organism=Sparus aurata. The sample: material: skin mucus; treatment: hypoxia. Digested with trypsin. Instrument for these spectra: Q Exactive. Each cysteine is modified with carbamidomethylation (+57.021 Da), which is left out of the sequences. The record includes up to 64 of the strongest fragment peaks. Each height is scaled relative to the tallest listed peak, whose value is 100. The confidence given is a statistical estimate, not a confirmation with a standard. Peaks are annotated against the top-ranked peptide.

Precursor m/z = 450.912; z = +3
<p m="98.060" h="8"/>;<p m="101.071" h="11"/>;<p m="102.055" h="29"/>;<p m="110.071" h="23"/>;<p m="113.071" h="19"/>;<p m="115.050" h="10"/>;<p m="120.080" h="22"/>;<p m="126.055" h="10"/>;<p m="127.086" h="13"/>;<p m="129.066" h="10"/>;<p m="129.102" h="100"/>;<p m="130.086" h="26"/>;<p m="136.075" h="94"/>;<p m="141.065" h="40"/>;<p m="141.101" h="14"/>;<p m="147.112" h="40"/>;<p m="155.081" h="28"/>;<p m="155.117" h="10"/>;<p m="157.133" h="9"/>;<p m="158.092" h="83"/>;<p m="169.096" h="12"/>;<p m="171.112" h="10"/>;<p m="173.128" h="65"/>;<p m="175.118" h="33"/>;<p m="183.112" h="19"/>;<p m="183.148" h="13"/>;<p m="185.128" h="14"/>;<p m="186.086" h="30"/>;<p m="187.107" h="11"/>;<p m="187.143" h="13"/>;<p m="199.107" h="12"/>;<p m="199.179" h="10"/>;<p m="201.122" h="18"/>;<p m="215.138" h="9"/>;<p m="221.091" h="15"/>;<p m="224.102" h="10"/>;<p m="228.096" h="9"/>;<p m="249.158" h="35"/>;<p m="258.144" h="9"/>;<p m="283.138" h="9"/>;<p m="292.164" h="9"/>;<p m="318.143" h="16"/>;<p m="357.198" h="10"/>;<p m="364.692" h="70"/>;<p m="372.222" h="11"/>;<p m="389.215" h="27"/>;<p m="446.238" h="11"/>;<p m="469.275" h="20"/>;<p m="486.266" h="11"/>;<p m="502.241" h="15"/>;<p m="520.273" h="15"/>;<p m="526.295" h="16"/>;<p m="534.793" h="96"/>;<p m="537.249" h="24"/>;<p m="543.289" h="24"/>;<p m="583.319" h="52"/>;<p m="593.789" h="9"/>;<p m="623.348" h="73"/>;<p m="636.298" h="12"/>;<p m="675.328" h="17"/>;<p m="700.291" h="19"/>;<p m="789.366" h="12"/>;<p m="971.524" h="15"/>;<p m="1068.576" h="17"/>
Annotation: {"147.112": "y1", "372.222": "y4", "469.275": "y5", "526.295": "y6", "623.348": "y7", "971.524": "y10", "486.266": "y10++", "1068.576": "y11", "534.793": "y11++", "583.319": "y12++", "389.215": "y12+++", "186.086": "b2", "283.138": "b3", "364.692": "b7++", "129.102": "y1-H2O", "130.086": "y1-NH3", "201.122": "y2-NH3", "258.144": "y3-NH3", "158.092": "a2", "101.071": "internal GA-CO", "127.086": "internal PG-CO", "129.066": "internal GA", "141.101": "internal AP-CO", "155.081": "internal PG", "169.096": "internal AP", "221.091": "internal GY", "292.164": "internal YK", "318.143": "internal PGY", "446.238": "internal PGYK", "543.289": "internal PPGYK", "136.075": "imm Y"}
Suggested sequence: NAPPGYKPGPPGAK
Match probability: 99%
Modifications: none | Elemental formula: C62H95N17O17 | Theoretical neutral mass: 1349.7092 Da | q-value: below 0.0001 | From protein: Spliceosome associated factor 3, U4/U6 recycling protein (SART3, A0A671X2E6) | Organism: Sparus aurata | Measured neutral mass: 1349.714 Da | Order not fixed by the main ion series: N1-A2, G5-K7, P11-A13